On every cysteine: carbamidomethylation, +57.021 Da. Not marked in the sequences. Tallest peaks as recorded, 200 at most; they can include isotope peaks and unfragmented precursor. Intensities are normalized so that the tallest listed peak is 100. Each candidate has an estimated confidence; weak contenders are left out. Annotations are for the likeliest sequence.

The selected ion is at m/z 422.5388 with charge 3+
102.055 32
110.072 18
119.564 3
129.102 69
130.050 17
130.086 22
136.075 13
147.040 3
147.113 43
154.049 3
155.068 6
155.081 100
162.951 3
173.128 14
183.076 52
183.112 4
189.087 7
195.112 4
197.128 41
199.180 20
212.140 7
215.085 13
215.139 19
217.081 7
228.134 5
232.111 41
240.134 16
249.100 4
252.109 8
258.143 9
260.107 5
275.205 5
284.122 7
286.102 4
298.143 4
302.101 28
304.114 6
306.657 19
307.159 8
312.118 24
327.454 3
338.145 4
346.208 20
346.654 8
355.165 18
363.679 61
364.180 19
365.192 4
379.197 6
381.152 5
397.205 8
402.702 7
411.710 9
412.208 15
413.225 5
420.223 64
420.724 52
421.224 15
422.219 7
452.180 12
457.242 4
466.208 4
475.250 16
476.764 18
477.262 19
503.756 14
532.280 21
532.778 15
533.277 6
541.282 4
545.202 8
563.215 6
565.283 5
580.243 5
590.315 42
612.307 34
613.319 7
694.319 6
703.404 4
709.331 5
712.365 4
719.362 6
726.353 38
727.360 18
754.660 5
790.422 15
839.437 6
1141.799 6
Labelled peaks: 147.11 [y1+] | 275.21 [y2+] | 590.32 [y5+] | 703.40 [y6+] | 790.42 [y7+] | 503.76 [y9++] | 260.11 [b2+] | 563.22 [b5+] | 129.10 [y1-H2O+] | 130.09 [y1-NH3+] | 258.14 [y4-H2O++] | 545.20 [b5-H2O+] | 232.11 [a2+] | 102.06 [immonium E]
Peptide candidates:
  CVSESLGEEKK (prob. 99%)
Monoisotopic mass: 1264.5969 Da; Explained intensity: 22%; Backbone bonds with an ion: 6 of 10; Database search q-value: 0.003; Organism: Liquorilactobacillus hordei

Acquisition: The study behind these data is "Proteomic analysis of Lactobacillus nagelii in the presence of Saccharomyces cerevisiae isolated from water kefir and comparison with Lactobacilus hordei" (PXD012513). Sample details: organism: Liquorilactobacillus hordei; strain: TMW 1.1822; material: whole culture cells; treatment: none (single culture); time: 10 hour; medium: water kefir medium. The digesting enzyme was trypsin. Run on Q Exactive HF, fragmented with HCD.